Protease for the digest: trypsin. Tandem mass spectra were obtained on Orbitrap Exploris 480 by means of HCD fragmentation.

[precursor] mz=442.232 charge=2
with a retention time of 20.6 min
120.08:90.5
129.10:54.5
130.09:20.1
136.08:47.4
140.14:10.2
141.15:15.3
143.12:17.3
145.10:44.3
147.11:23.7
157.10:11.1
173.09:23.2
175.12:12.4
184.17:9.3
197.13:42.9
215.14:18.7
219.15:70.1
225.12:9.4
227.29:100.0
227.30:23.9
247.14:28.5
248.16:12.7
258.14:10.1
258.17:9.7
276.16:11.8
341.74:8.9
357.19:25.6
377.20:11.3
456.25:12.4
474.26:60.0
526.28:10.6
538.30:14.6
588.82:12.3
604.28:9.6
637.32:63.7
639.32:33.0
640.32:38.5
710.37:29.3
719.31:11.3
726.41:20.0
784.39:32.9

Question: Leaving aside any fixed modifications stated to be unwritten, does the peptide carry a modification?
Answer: No, none to report.

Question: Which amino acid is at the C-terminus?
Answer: Lysine (K).

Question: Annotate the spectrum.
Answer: 147.11 = y1 +K | 276.16 = y2 +E | 377.20 = y3 +T | 474.26 = y4 +P | 637.32 = y5 +Y | 784.39 = y6 +F | 247.14 = b2 +VF | 129.10 = y1-H2O | 130.09 = y1-NH3 | 258.14 = y2-H2O | 456.25 = y4-H2O | 219.15 = a2 | 120.08 = imm F | 136.08 = imm Y

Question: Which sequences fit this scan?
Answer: VFYPTEK (confident, 99%)

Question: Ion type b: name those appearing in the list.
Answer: b2.

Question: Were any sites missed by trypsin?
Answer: The peptide contains none.

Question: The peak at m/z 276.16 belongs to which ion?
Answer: m/z 276.16 is assigned as y2, that is, the last 2 residues (EK), charge 1+.